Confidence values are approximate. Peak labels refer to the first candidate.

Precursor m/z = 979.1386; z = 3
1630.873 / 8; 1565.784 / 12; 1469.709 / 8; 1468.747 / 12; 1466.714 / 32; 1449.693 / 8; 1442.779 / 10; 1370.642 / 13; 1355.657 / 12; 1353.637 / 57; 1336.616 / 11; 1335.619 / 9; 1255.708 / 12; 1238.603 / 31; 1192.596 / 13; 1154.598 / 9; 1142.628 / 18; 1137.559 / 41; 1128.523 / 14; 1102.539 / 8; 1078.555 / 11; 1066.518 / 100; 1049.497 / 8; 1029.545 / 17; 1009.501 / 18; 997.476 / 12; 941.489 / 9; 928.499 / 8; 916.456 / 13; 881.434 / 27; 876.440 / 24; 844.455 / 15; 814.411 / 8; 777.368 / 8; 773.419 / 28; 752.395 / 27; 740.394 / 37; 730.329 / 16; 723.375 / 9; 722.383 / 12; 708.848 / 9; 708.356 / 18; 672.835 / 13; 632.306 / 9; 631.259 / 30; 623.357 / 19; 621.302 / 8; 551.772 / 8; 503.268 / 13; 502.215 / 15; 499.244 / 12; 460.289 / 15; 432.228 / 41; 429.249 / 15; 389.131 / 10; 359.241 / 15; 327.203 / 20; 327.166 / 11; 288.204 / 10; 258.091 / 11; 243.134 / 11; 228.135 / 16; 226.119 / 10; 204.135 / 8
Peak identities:
mz,ion
288.204,y2 +LR
359.241,y3 +A
460.289,y4 +T
623.357,y5 +Y
752.395,y6 +E
881.434,y7 +E
1009.501,y8 +Q
1066.518,y9 +G
1137.559,y10 +A
1238.603,y11 +T
1353.637,y12 +D
1466.714,y13 +L
1565.784,y14 +V
228.135,b2 +QV
327.203,b3 +V
740.394,b7
997.476,b9 +PC[Carbamidomethyl]
1128.523,b10 +M
1370.642,b12 +LE
1469.709,b13 +V
1049.497,y9-NH3
1335.619,y12-H2O
1336.616,y12-NH3
1449.693,y13-NH3
722.383,b7-H2O
723.375,b7-NH3
226.119,int. QP
243.134,int. LE
258.091,int. PC[Carbamidomethyl]
389.131,int. PC[Carbamidomethyl]M
502.215,int. PC[Carbamidomethyl]ML
631.259,int. PC[Carbamidomethyl]MLE
730.329,int. PC[Carbamidomethyl]MLEV
Likeliest peptide: QVVIDGQPC[Carbamidomethyl]MLEVLDTAGQEEYTALR (90%)
Elemental formula: C125H203N33O44S2
Monoisotopic mass: 2934.4103 Da
Precursor mass error: -5.6 ppm
Matched intensity: 63%
Bond coverage: 18 of 25
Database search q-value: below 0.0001
Protein: Uncharacterized protein (FUG_LOCUS35186, A0A2H3G5E7)
Species: Gibberella zeae
Precursor neutral mass: 2934.394 Da
Order not shown by the fragments: Q1-V2, I4-Q7, P8-C9, L11-E12, L25-R26

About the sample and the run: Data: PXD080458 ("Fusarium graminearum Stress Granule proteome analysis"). The sample originates from Fusarium graminearum. Experimental condition: extract: stress granule-enriched fraction. The digestion used trypsin. Measured on Q Exactive.